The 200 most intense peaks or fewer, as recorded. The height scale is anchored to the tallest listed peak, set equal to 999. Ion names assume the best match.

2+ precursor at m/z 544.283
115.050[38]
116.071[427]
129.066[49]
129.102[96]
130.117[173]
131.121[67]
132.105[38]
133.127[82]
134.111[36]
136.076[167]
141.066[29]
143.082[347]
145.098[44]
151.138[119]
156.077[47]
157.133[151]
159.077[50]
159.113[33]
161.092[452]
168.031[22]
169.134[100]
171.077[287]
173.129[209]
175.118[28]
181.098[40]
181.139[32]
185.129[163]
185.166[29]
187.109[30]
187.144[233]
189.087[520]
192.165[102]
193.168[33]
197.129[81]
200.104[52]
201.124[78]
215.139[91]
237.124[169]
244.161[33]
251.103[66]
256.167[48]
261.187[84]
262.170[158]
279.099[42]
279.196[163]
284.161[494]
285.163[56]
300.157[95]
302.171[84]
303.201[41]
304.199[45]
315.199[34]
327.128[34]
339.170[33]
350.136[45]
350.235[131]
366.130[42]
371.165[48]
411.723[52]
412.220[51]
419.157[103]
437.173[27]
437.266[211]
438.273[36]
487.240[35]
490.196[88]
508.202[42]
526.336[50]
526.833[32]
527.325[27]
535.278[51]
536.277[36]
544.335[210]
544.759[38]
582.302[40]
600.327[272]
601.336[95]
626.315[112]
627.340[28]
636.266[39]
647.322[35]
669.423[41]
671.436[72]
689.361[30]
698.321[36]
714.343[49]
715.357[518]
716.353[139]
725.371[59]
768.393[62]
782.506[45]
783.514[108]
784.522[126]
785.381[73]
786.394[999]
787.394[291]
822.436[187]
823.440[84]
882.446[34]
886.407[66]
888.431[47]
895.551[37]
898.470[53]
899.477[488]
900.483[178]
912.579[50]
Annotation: y1 +K[Label:2H(4)] = 151.138; y2 +Q = 279.196; y3 +A = 350.235; y4 +S = 437.266; y5 +Y = 600.327; y6 +D = 715.357; y7 +A = 786.394; y8 +L = 899.477; b2 +ST = 189.087; b3 +L = 302.171; y1-18 = 133.127; y1-17 = 134.111; y2-18 = 261.187; y2-17 = 262.170; y8-17 = 882.446; b2-18 = 171.077; b3-18 = 284.161; a2 = 161.092; precursor-18^2 = 535.278; int. SA-18 = 141.066; int. LA-28 = 157.133; int. SA = 159.077; int. LA = 185.129; int. TL-28 = 187.144; int. TL-18 = 197.129; int. AQ = 200.104; int. TL = 215.139; int. YS = 251.103; int. DY = 279.099; int. LAD = 300.157; int. ADY = 350.136; int. DYS = 366.130; Y immonium = 136.076; b3-18 isotope = 285.163; y4 isotope = 438.273; y5 isotope = 601.336; y7 isotope = 787.394; y8 isotope = 900.483
Likeliest peptide: STLADYSAQK[Label:2H(4)]
Assignment confidence: almost certain
PTMs: a SILAC label on K10 | Intensity explained: 59% | Bonds covered: 8 of 9 | From protein: Apoptotic chromatin condensation inducer in the nucleus (ACIN1, Q9UKV3) | Residues: 507-516 | Precursor neutral mass: 1086.551 Da | Order not fixed by the main ion series: S1-T2

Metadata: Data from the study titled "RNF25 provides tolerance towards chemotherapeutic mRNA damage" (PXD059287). Source organism: Homo sapiens. Sample details: strain: HAP1; material: cells; dose: 5 µM; time: 4 hours; extract: diGly (ubiquitin remnant) peptide enrichment. The protein sample was treated with trypsin for digestion. MS2 spectra: HCD, acquired on Q Exactive Plus.